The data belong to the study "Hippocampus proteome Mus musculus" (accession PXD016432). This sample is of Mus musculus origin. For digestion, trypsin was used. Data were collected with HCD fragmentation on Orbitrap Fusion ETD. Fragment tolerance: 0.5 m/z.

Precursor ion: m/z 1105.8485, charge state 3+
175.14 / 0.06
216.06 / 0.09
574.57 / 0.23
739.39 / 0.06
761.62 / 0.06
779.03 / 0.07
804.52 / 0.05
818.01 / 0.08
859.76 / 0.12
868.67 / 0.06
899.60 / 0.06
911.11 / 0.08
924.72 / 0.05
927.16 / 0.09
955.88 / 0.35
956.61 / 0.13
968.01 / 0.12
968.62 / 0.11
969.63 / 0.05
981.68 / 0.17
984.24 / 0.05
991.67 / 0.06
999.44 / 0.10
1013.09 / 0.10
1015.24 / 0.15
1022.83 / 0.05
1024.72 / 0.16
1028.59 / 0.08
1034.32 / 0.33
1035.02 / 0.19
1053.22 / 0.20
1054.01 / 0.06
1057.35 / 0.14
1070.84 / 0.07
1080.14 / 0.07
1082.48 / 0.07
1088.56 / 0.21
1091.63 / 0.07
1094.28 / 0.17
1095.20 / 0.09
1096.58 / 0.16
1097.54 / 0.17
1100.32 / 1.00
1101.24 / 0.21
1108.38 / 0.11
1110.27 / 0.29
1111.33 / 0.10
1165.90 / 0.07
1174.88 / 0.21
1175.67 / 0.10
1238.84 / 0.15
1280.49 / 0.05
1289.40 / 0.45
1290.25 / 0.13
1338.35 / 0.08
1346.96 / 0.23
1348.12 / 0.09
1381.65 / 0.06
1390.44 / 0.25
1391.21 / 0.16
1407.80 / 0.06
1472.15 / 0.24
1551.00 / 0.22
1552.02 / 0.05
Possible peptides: {"SQGTYSDTKENGINGELTSADRETAEEVSAR": "99%"}
Modifications: none
Theoretical neutral mass: 3314.5135 Da
Error: +3.1 ppm
Matched intensity: 44%
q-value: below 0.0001
From protein: Microtubule-associated protein 2 (Map2, P20357)
Location: 63-93
Taxon: Mus musculus
Neutral mass: 3314.524 Da
Labelled peaks: {"y1": 175.14, "b2": 216.06, "y10++": 574.57, "b7": 739.39, "y15++": 818.01, "y24+++": 859.76, "y17++": 911.11, "y26+++": 927.16, "y18++": 968.01, "y27+++": 981.68, "y19++": 1024.72, "y29+++": 1034.32, "y20++": 1053.22, "b10": 1097.54, "y21++": 1110.27, "y22++": 1174.88, "y23++": 1238.84, "y24++": 1289.40, "y25++": 1346.96, "b13": 1381.65, "y26++": 1390.44, "y27++": 1472.15, "y29++": 1551.00}